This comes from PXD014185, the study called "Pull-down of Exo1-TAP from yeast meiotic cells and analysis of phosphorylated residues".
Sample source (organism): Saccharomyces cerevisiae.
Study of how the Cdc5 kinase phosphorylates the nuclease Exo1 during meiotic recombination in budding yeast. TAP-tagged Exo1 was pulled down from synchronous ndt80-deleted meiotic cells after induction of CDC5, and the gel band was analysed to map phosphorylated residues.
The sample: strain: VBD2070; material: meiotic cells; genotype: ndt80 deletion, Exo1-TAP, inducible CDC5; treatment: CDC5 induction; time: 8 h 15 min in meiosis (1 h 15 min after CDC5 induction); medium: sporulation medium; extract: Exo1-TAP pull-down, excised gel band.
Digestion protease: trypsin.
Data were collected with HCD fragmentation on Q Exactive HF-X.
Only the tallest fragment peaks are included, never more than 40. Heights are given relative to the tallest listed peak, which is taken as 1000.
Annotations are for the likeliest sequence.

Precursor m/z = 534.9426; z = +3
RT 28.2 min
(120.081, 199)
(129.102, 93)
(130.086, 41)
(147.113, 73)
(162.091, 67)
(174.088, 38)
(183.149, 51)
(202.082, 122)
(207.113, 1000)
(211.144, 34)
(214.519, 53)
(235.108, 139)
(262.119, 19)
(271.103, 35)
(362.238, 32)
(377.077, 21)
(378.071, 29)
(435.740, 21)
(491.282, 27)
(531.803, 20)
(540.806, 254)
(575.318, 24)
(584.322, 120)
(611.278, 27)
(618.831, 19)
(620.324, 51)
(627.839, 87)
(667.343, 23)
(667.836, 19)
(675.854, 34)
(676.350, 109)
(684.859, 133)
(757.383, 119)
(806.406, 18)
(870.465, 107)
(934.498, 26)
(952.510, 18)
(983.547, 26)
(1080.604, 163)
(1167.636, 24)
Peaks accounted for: 120.081: immonium F, 129.102: y1-18, 130.086: y1-17, 147.113: y1, 174.088: int(NS-28), 183.149: int(PI-28), 202.082: int(NS), 207.113: a2, 211.144: int(PI), 235.108: b2, 262.119: int(FN), 362.238: y3, 435.740: y7^2+, 491.282: y4, 531.803: y9-18^2+, 540.806: y9^2+, 575.318: y10-18^2+, 584.322: y10^2+, 618.831: y11-18^2+, 620.324: y5, 627.839: y11^2+, 675.854: y12-18^2+, 676.350: y12-17^2+, 684.859: y12^2+, 757.383: y6, 870.465: y7, 983.547: y8, 1080.604: y9, 1167.636: y10
Candidate sequences:
1. SFNSSPILHEESKK: 0.99
Modifications: none
Calculated monoisotopic mass: 1601.8049 Da
Explained intensity: 90%
Bonds covered: 11 of 13
Protein: Exodeoxyribonuclease 1 (EXO1, P39875)